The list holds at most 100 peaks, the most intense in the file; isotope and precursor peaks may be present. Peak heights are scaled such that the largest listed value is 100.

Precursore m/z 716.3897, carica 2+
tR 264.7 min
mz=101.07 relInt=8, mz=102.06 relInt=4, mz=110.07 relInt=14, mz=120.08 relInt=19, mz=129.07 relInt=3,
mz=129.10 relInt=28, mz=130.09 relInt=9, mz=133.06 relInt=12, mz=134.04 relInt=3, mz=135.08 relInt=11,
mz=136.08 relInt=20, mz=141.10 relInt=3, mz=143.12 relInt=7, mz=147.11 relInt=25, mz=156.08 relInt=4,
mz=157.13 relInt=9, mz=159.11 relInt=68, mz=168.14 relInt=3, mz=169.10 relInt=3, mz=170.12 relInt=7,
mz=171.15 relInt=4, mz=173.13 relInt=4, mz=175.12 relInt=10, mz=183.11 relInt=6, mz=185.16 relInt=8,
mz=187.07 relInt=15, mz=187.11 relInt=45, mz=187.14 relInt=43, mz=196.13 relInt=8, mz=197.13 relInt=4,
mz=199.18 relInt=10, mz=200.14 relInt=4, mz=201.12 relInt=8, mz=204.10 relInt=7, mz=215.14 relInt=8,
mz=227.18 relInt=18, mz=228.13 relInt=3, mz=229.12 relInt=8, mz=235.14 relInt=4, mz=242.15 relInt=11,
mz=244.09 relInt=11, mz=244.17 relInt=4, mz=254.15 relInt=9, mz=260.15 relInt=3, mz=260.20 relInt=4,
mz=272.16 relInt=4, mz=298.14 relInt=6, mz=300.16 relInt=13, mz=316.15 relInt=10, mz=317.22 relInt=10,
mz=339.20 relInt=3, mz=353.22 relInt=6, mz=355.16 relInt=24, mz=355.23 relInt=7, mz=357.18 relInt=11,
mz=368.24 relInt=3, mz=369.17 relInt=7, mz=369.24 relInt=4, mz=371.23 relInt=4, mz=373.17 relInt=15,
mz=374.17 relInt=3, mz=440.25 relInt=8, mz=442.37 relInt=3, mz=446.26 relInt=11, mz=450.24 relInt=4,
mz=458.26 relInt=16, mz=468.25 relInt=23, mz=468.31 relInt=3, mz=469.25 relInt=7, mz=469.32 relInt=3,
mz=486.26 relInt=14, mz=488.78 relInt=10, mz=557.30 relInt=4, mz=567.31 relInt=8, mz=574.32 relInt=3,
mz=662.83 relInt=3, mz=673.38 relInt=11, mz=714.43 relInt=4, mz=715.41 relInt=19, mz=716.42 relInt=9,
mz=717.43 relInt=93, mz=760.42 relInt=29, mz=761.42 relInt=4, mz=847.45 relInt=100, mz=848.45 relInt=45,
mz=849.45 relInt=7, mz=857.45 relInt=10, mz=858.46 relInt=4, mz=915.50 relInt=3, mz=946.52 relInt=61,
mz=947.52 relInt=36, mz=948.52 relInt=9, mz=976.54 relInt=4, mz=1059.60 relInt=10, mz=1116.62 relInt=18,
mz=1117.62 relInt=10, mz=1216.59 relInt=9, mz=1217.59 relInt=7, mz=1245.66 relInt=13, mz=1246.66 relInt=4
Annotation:
147.11  y1 +K
260.20  y2 +I
317.22  y3 +G
446.26  y4 +E
574.32  y5 +Q
673.38  y6 +V
760.42  y7 +S
847.45  y8 +S
946.52  y9 +V
1059.60  y10 +L
1116.62  y11 +G
1245.66  y12 +E
187.11  b2 +SV
316.15  b3 +E
373.17  b4 +G
486.26  b5 +L
129.10  y1-H2O
130.09  y1-NH3
557.30  y5-NH3
169.10  b2-H2O
298.14  b3-H2O
355.16  b4-H2O
468.25  b5-H2O
567.31  b6-H2O
159.11  a2
458.26  a5
187.07  internal-EG
200.14  internal-VQ-CO
201.12  internal-VE-CO
228.13  internal-VQ
229.12  internal-VE
300.16  internal-EGL
357.18  internal-VQE
101.07  immonium Q
102.06  immonium E
374.17  b4 isotope
469.25  b5-H2O isotope
761.42  y7 isotope
848.45  y8 isotope
849.45  y8 2nd isotope
947.52  y9 isotope
948.52  y9 2nd isotope
1117.62  y11 isotope
1246.66  y12 isotope
Leading candidate: SVEGLVSSVQEGIK
Certainty: near certain, 99%
PTMs: none; Elemental formula: C61H106N16O23; Monoisotopic mass: 1430.7617 Da; Species: Homo sapiens; Observed mass: 1430.765 Da

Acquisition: Taxon: Homo sapiens. Experimental condition: extract: multidrug inhibitor bead kinase enrichment; method: 2 m monolithic silica-C18 column, Q Exactive. MS2 fragmentation method: HCD.